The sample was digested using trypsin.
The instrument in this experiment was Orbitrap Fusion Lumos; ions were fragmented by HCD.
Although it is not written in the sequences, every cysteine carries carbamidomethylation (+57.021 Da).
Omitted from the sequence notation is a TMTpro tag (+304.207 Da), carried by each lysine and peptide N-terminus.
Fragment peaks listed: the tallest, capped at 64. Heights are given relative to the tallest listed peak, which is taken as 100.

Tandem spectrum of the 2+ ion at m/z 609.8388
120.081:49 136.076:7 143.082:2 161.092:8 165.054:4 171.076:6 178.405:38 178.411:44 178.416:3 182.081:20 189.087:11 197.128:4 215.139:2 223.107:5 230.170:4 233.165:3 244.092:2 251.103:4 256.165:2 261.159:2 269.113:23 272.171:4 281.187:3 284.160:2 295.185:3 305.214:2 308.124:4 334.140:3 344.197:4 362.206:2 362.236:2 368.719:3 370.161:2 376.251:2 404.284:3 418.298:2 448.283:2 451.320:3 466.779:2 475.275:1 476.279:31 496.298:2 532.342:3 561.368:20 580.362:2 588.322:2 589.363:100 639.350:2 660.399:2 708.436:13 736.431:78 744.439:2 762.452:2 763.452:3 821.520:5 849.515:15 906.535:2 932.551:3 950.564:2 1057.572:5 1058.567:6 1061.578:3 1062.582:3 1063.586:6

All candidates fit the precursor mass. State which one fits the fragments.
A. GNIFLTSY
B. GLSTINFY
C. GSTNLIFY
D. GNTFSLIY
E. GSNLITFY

A, peptide GNIFLTSY. Matched ions (b and y): 9 for A, 2 for B, 2 for C, 3 for D and 2 for E.

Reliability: 99%
Fragment matches: b3 (589.363) | b4 (736.431) | imm(F) (120.081) | b2 (476.279) | y2 (269.113) | y1 (182.081) | a3 (561.368) | b5 (849.515) | a4 (708.436) | internal-TS (189.087) | internal-TS-CO (161.092) | imm(Y) (136.076) | internal-TS-H2O (171.076) | a5 (821.520) | internal-LT-H2O (197.128) | y2-H2O (251.103) | internal-FLT-H2O (344.197) | internal-IF-CO (233.165) | b6-H2O (932.551) | b1 (362.236) | b6 (950.564) | cleaved tag (305.214) | internal-LT (215.139) | a2 (448.283) | internal-IF (261.159) | internal-FLT (362.206) | y3 (370.161)